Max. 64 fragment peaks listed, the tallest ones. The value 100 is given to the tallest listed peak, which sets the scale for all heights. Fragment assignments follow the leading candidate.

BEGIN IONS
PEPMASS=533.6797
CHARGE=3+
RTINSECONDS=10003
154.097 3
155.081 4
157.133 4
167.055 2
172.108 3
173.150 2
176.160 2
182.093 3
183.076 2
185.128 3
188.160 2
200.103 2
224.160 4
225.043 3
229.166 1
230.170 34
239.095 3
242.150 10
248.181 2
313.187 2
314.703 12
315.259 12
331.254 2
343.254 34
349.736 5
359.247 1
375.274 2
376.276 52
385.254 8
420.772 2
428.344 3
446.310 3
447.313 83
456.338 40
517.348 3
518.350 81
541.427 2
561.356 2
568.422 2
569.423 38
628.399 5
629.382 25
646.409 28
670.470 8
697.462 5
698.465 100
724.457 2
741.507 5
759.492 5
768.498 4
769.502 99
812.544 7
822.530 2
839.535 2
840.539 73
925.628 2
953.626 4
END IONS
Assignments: 376.276 -> y1 +K(+229.16), 447.313 -> y2 +A, 224.160 -> y2²⁺, 518.350 -> y3 +A, 646.409 -> y4 +Q, 759.492 -> y5 +L, 343.254 -> b1 +(+229.16)-I, 456.338 -> b2 +I, 569.423 -> b3 +L, 698.465 -> b4 +E, 769.502 -> b5 +A, 840.539 -> b6 +A, 953.626 -> b7 +L, 359.247 -> y1-NH3, 628.399 -> y4-H2O, 629.382 -> y4-NH3, 822.530 -> b6-H2O, 315.259 -> a1, 428.344 -> a2, 541.427 -> a3, 670.470 -> a4, 741.507 -> a5, 812.544 -> a6, 925.628 -> a7, 157.133 -> int. AL-CO, 172.108 -> int. QA-CO, 185.128 -> int. AL, 200.103 -> int. QA, 242.150 -> int. LQ, 313.187 -> int. ALQ, 230.170 -> intact tag
Suggested sequence: (+229.16)-IILEAALQAAK(+229.16), almost certain, 99%
Elemental formula: C68[13C]8H133N15[15N]2O19
Monoisotopic mass: 1598.0173 Da
Precursor error: -0.0 ppm
Intensity explained: 90%
Backbone bonds with an ion: 10 of 10
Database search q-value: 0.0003
Protein: Golgin subfamily A member 3 (GOLGA3, Q08378)

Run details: Material from Homo sapiens was analysed. Digestion protease: trypsin. How were the spectra acquired? On Q Exactive, using HCD.